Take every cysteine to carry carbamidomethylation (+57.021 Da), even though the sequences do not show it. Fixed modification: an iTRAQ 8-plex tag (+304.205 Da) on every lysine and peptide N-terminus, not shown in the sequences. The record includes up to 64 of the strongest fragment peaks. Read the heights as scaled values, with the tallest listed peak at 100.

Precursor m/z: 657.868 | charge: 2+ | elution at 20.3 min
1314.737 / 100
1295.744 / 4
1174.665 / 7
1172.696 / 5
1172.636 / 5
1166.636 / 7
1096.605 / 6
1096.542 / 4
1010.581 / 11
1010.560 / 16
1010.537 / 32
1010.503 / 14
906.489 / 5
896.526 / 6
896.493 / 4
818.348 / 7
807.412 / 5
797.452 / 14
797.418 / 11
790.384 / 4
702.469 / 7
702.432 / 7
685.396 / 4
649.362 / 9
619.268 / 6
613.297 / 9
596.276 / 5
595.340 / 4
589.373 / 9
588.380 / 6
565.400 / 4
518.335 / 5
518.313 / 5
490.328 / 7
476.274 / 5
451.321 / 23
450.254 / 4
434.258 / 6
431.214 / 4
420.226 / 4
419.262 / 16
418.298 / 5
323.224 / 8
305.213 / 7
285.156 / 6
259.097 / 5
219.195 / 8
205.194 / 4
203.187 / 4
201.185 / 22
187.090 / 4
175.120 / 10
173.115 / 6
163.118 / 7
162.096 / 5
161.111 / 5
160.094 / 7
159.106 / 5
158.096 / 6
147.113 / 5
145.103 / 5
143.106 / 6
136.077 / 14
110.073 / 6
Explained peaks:
| m/z | ion |
|---|---|
| 419.262 | b1 |
| 136.077 | Imm-Y |
| 797.418 | y6 |
| 175.120 | y1 |
| 649.362 | parent-NH3++ |
| 589.373 | b3 |
| 613.297 | y4 |
| 305.213 | whole tag |
| 490.328 | a2 |
| 702.432 | b4 |
| 596.276 | y4-NH3 |
| 896.493 | y7 |
| 450.254 | y3 |
Assignment: NVALYQFR
Assignment confidence: 98%
Lower-ranked matches: -
PTMs: only the fixed ones | Intensity explained: 19% | Measured neutral mass: 1313.721 Da | Order not fixed by the main ion series: Q6-F7

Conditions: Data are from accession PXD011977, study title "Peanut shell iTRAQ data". This one is from Arachis hypogaea. The proteins underwent trypsin digestion. Source instrument: TripleTOF 5600.